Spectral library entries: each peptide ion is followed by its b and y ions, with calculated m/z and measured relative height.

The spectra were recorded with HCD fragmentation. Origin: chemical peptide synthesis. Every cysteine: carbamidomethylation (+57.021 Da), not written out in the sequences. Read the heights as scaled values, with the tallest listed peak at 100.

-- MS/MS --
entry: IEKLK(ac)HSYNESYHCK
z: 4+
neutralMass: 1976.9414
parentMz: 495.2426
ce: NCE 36
147.113,18% = y1
222.605,16% = y3(2+)
243.134,22% = b2
304.136,7% = y4(2+)
307.143,100% = y2
347.652,12% = y5(2+)
371.229,7% = b3
439.758,2% = b7(2+)
444.202,81% = y3
469.195,3% = y7(2+)
484.313,5% = b4
550.727,3% = y8(2+)
578.311,14% = b9(2+)
579.279,6% = y13(3+)
594.243,7% = y9(2+)
607.266,33% = y4
611.286,3% = b14(3+)
622.293,3% = y14(3+)
642.833,3% = b10(2+)
654.419,3% = b5
662.772,16% = y10(2+)
694.298,51% = y5
747.825,9% = y11(2+)
791.477,2% = b6
804.367,10% = y12(2+)
823.340,23% = y6
937.383,39% = y7
1100.447,15% = y8
1187.479,15% = y9
1324.537,3% = y10

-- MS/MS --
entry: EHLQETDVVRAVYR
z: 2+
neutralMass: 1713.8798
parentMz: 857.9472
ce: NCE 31
175.119,62% = y1
267.109,84% = b2
338.182,10% = y2
380.193,52% = b3
431.767,9% = y7(2+)
437.251,4% = y3
508.288,17% = y4
539.804,9% = y9(2+)
604.325,4% = y10(2+)
637.294,17% = b5
639.826,3% = b11(2+)
664.389,3% = y5
668.354,9% = y11(2+)
689.360,4% = b12(2+)
724.896,27% = y12(2+)
738.342,6% = b6
770.891,5% = b13(2+)
793.426,100% = y13(2+)
853.369,41% = b7
862.526,74% = y7
952.437,4% = b8
977.553,8% = y8
1051.505,6% = b9
1078.600,13% = y9
1207.643,10% = y10
1335.702,6% = y11
1377.712,4% = b12
1540.775,17% = b13

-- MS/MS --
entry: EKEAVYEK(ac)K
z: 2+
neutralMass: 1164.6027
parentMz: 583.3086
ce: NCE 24
147.113,14% = y1
258.145,17% = b2
317.218,41% = y2
387.187,31% = b3
446.261,19% = y3
458.225,9% = b4
518.787,40% = y8(2+)
557.293,17% = b5
609.324,100% = y4
708.393,36% = y5
720.356,4% = b6
779.430,50% = y6
849.399,8% = b7
908.472,86% = y7
1019.504,6% = b8